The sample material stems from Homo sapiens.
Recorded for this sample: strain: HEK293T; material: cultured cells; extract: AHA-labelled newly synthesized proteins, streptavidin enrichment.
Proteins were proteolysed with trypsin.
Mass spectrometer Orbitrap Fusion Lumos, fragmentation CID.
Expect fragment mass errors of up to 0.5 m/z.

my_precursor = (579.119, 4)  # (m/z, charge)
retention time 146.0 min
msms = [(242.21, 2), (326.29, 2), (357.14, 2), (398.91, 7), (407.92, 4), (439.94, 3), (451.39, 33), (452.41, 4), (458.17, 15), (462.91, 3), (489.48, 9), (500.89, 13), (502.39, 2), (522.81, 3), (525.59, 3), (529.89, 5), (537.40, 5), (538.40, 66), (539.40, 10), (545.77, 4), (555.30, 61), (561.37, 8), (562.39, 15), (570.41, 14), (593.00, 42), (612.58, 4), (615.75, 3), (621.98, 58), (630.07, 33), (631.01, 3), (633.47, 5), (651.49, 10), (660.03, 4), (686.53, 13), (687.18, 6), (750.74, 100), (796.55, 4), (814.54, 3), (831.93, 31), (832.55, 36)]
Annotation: 326.29 is y3^2+, 407.92 is y4^2+, 439.94 is b5^2+, 451.39 is y1, 452.41 is y1 iso1, 489.48 is b6^2+, 538.40 is y2, 539.40 is y2 iso1, 630.07 is b9^2+, 633.47 is y3-18, 651.49 is y3, 686.53 is b10^2+, 750.74 is b11^2+, 796.55 is y4-18, 814.54 is y4, 831.93 is b12^2+
Ranking:
- [+304.2071]-LILPHVPAILQYLSK[+304.2071] | almost certain, 99%
Modified residues: a TMTpro tag on the N-terminus and a TMTpro tag on K15
Chemical formula: C99[13C]14H187N21[15N]4O25
Intensity explained: 51%
Bonds covered: 8 of 14
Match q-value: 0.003
Protein's organism: Homo sapiens
Neutral mass: 2312.447 Da